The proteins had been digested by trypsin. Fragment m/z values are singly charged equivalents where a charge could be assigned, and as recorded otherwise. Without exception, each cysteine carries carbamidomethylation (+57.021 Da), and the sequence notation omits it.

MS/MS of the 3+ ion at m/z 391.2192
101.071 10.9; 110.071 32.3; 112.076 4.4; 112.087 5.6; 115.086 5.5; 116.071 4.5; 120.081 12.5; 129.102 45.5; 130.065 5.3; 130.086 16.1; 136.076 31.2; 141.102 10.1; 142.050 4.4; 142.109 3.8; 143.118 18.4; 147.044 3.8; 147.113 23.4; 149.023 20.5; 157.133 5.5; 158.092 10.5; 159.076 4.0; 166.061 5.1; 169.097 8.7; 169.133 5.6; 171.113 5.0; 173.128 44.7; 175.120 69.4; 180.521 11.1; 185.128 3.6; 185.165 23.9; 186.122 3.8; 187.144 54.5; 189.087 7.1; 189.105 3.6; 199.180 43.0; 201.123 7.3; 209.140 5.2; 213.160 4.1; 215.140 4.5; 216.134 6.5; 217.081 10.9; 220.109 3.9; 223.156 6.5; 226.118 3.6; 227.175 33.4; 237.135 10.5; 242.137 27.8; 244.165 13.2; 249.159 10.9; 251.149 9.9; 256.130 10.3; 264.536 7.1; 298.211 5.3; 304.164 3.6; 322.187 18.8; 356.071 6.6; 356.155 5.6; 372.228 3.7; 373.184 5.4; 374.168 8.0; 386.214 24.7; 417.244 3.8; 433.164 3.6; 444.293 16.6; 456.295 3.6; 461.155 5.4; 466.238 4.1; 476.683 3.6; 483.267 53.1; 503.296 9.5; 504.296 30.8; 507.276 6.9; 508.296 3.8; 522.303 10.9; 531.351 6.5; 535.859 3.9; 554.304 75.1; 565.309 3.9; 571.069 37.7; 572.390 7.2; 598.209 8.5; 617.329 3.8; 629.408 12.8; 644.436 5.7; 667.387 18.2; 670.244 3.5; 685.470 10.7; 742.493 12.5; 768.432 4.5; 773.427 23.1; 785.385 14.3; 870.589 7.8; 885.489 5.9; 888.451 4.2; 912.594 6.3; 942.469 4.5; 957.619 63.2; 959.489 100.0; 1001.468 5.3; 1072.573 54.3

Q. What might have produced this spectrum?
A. VIADRAELER (very high, 99%)

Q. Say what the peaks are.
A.
mz,ion
112.087,Imm-R-NH3
158.092,y1-NH3
175.120,y1
185.165,a2
213.160,b2
304.164,y2
417.244,y3
617.329,y5
773.427,y6
888.451,y7
942.469,y8-NH3
959.489,y8
1072.573,y9